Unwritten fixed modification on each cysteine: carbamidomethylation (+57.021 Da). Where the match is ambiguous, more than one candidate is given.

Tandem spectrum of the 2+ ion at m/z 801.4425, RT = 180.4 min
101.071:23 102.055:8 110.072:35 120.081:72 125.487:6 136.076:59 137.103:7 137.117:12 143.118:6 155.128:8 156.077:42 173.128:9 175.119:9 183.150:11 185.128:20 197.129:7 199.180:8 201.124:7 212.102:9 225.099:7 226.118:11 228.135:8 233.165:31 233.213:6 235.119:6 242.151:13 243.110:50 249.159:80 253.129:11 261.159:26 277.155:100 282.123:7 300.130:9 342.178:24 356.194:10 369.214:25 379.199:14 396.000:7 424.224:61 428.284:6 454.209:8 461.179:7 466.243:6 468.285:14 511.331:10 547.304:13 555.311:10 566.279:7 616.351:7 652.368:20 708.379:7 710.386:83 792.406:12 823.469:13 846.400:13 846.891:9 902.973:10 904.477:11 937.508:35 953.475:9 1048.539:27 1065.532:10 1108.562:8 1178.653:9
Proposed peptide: YLFLQNLPSALVSH
Posterior probability: 0.99
Modified residues: none | Calculated monoisotopic mass: 1600.8613 Da | Intensity explained: 72% | Cleavages seen: 8 of 13 | Protein match: tRNA (cytosine(72)-C(5))-methyltransferase NSUN6 (NSUN6, Q8TEA1) | Neutral mass: 1600.870 Da | Residues whose order the peaks leave open: Y1-L2, L4-Q5, P8-L11
Peak assignments:
101.071 23 imm Q
102.055 8 ?
110.072 35 imm H
120.081 72 imm F
125.487 6 ?
136.076 59 imm Y
137.103 7 ?
137.117 12 ?
143.118 6 ?
155.128 8 ?
156.077 42 y1
173.128 9 ?
175.119 9 ?
183.150 11 ?
185.128 20 internal AL
197.129 7 ?
199.180 8 ?
201.124 7 ?
212.102 9 ?
225.099 7 y2-18
226.118 11 ?
228.135 8 internal NL
233.165 31 internal LF-28
233.213 6 ?
235.119 6 ?
242.151 13 internal LQ
243.110 50 y2
249.159 80 a2
253.129 11 ?
261.159 26 internal LF
277.155 100 b2
282.123 7 ?
300.130 9 ?
342.178 24 y3
356.194 10 internal LQN
369.214 25 internal LPSA
379.199 14 ?
396.000 7 ?
424.224 61 b3
428.284 6 ?
454.209 8 ?
461.179 7 ?
466.243 6 ?
468.285 14 internal PSALV
511.331 10 ?
547.304 13 ?
555.311 10 internal PSALVS
566.279 7 ?
616.351 7 ?
652.368 20 ?
708.379 7 ?
710.386 83 y7
792.406 12 ?
823.469 13 y8
846.400 13 ?
846.891 9 ?
902.973 10 ?
904.477 11 ?
937.508 35 y9
953.475 9 ?
1048.539 27 y10-17
1065.532 10 ?
1108.562 8 ?
1178.653 9 y11

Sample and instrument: Species of origin: Homo sapiens. Sample details: material: formalin-fixed paraffin-embedded tumor tissue; clinical group: diffuse large B-cell lymphoma; mixed: patient tumor and super-SILAC cell line standard; extract: tryptic peptides, strong anion exchange fractionation. The spectra were recorded with HCD fragmentation.